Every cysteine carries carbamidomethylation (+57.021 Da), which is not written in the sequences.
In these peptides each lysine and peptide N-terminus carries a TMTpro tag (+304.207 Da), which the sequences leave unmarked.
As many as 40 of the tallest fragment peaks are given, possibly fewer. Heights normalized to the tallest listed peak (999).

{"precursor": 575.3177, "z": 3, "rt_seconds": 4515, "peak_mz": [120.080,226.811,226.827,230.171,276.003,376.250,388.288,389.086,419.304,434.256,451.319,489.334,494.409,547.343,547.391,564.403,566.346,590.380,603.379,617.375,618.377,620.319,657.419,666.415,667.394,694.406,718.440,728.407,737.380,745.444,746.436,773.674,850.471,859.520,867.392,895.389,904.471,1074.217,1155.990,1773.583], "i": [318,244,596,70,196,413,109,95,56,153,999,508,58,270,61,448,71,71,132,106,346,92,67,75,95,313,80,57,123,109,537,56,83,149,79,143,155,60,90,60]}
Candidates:
  ELFFSETDK, 99%
Calculated mass: 1722.9325 Da
Precursor mass error: -0.7 ppm
Share of listed intensity explained: 30%
Cleavages seen: 6 of 8
Neutral mass: 1722.931 Da
Order not shown by the fragments: F4-E6
Assignments: 120.08 (imm F) | 434.26 (b_1) | 451.32 (y_1) | 547.34 (b_2) | 566.35 (y_2) | 666.42 (a_3) | 667.39 (y_3) | 694.41 (b_3)

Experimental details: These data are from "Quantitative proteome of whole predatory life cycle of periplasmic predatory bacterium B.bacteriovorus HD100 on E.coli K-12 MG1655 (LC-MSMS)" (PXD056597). Sampled organism(s): Bdellovibrio bacteriovorus HD100. Conditions of this sample: strain: HD100 and K-12 MG1655; material: cell pellet; genotype: wild type; medium: Ca/HEPES buffer. Enzyme used for proteolysis: trypsin. Mass spectrometer used: Orbitrap Fusion Lumos.